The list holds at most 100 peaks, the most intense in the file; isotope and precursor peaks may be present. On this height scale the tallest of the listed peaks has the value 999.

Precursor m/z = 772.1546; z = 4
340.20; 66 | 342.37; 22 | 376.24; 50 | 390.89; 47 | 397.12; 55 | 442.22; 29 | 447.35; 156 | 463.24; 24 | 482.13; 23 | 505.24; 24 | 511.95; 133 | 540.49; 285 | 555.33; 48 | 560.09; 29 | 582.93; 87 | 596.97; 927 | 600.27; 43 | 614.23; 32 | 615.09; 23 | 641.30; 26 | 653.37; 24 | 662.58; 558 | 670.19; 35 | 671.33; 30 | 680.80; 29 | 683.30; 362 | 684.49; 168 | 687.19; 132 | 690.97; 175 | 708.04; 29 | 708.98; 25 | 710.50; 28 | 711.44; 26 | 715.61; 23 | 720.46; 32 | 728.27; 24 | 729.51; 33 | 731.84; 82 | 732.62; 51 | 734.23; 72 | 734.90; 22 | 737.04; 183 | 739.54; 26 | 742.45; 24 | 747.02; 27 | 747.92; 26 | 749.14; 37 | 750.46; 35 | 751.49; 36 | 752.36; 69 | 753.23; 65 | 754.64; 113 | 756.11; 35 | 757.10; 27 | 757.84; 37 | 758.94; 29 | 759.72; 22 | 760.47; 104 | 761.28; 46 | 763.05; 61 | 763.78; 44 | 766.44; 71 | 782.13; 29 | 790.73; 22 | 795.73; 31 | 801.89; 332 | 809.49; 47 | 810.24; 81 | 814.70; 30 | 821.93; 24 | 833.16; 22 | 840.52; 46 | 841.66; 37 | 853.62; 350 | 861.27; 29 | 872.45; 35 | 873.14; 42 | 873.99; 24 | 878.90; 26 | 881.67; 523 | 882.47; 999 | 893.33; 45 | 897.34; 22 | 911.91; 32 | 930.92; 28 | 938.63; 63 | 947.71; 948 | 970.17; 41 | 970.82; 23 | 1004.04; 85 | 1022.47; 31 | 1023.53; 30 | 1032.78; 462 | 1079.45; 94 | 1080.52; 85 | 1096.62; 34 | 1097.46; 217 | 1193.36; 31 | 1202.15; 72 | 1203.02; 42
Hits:
1) (tmt)-VILQPLEGIMGSDYINANYVDGYRR: 99%
Modifications: a TMT 6/10/11-plex tag on the N-terminus
Mass error: -0.4 ppm
Explained intensity: 58%
Bond coverage: 9 of 24
Taxon: Mus musculus
Neutral mass: 3084.589 Da
Explained peaks:
947.71: y16++
596.97: b9++
662.58: b10++
881.67: y15++
1032.78: y18++
683.30: b4+
853.62: y14++
801.89: y21+++
540.49: y13+++ or b8++
1097.46: y19++
690.97: b11++
684.49: b4+ 13C
447.35: b6++
511.95: b7++
1079.45: b18++ or b8+
1004.04: y17++
731.84: y19+++
810.24: y13++
555.33: b3+

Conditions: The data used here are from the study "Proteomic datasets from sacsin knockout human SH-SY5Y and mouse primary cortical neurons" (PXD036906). organism=Mus musculus. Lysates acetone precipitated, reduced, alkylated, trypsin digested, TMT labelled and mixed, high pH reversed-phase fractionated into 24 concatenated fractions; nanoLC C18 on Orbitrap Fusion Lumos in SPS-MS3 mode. Proteins were digested with trypsin. The peptide ions were fragmented by CID. Fragment tolerance: 0.5 m/z.